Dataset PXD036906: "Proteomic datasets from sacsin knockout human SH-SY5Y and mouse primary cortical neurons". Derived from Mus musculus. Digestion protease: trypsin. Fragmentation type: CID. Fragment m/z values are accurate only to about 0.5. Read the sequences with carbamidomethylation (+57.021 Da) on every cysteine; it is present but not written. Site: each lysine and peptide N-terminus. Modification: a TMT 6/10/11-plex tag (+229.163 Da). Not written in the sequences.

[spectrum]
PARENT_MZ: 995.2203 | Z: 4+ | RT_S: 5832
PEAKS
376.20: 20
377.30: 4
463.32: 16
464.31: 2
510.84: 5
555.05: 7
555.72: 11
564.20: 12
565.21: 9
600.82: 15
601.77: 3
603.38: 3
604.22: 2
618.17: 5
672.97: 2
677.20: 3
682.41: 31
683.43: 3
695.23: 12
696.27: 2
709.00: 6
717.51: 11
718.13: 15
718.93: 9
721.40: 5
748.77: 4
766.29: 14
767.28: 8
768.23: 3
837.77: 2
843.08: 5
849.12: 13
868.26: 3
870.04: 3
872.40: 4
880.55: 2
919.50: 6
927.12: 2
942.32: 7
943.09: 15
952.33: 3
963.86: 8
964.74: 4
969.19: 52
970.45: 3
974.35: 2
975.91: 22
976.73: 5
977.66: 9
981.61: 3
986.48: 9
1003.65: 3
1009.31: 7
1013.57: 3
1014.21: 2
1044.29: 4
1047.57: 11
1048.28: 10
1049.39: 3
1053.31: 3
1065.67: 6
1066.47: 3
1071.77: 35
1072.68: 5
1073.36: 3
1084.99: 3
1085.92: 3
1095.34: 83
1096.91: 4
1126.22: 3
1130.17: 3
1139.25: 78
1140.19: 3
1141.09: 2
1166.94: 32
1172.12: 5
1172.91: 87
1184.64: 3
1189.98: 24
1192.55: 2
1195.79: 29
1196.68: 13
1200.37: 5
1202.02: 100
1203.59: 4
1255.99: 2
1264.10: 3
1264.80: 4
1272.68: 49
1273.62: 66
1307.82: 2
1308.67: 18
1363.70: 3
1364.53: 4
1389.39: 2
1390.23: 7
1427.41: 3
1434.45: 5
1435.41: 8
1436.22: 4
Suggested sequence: SSW(diox)VM(ox)TCAYAPSGNYVACGGLDNICSIYNLK
Confidence in the match: outside chance
Precursor neutral mass: 3976.852 Da
Ion assignments: y1 376.20, y3 603.38, y4 766.29, y7²⁺ 564.20, y15²⁺ 963.86, y16²⁺ 1013.57, y17²⁺ 1095.34, y21²⁺ 1272.68, b5 868.26, b6 969.19, b8 1200.37, b8²⁺ 600.82, b9²⁺ 682.41, b10 1434.45, b20-H2O²⁺ 1189.98, y1 isotope 377.30, y4 isotope 767.28